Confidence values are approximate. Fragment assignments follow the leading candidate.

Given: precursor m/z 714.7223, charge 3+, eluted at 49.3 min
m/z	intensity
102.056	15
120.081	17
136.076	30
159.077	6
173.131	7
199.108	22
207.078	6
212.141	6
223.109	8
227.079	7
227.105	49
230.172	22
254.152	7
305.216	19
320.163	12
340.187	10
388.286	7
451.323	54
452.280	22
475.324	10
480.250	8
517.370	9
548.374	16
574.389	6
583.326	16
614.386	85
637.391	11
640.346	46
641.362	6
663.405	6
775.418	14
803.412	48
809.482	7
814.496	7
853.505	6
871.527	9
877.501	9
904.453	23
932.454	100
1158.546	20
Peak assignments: b5 932.454, y2 614.386, y1 451.323, internal-EP 227.105, b4 803.412, b3 640.346, immonium Y 136.076, b1 452.280, internal-EP-CO 199.108, b7 1158.546, intact tag 305.216, immonium F 120.081, b2 583.326, immonium E 102.056, a4 775.418, internal-PEL 340.187, y5 871.527, y4 814.496, internal-GT 159.077, y5-H2O 853.505
Top hit: [TMTpro]-FMGYEPELGTVYK[TMTpro]
Certainty: 99%
Calculated monoisotopic mass: 2141.1364 Da; Share of listed intensity explained: 76%; Bond coverage: 10 of 12; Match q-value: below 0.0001

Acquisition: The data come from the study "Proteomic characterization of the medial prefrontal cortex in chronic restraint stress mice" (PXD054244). Material from Mus musculus was analysed. Conditions of this sample: material: medial prefrontal cortex. The proteins underwent trypsin digestion. The experiment used Orbitrap Fusion Lumos as its mass spectrometer.